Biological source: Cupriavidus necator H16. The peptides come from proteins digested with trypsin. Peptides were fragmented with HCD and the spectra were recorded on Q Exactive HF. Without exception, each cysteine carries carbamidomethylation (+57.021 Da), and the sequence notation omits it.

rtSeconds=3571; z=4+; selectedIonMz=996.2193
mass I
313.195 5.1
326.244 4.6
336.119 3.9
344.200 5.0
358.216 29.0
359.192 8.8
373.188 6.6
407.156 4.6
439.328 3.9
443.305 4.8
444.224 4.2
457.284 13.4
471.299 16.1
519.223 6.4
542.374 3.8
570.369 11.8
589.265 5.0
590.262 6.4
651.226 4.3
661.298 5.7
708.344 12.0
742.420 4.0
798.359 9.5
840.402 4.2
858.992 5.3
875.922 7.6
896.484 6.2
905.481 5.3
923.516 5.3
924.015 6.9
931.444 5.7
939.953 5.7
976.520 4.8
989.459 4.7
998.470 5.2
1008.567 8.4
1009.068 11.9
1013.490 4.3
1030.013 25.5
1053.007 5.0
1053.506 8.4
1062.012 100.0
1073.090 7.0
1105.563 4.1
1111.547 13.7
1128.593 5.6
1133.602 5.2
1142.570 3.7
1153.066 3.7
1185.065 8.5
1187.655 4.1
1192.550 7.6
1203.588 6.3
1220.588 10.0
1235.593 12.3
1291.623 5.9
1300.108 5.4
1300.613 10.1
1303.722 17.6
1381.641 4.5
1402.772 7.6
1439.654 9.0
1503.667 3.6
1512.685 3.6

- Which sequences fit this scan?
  {"ILMLVGDYAEDYETM[Oxidation]VPFQALQM[Oxidation]VGHTVHAACPDK": "high, 99%"}

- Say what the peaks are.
  336.119 → internal-GDY
344.200 → internal-MLV
358.216 → b3
359.192 → y3
373.188 → internal-PFQ
407.156 → internal-GDYA
443.305 → a4
444.224 → internal-PFQA
457.284 → internal-LMLV
471.299 → b4
519.223 → y4
542.374 → a5
570.369 → b5
590.262 → y5
661.298 → y6
708.344 → y19^3+
742.420 → b7
798.359 → y7
840.402 → y15^2+
875.922 → y16^2+
905.481 → b8
931.444 → y17-17^2+
939.953 → y17^2+
976.520 → b9
998.470 → y9
1013.490 → y18^2+
1030.013 → y19-64^2+
1053.007 → y19-18^2+
1053.506 → y19-17^2+
1062.012 → y19^2+
1105.563 → b10
1111.547 → y20^2+
1153.066 → y21-64^2+
1185.065 → y21^2+
1192.550 → y11
1203.588 → y22-64^2+
1220.588 → b11
1235.593 → y22^2+
1291.623 → y12
1300.108 → y23^2+
1300.613 → y23^2+ 13C
1381.641 → y24^2+
1503.667 → y26^2+
1512.685 → b13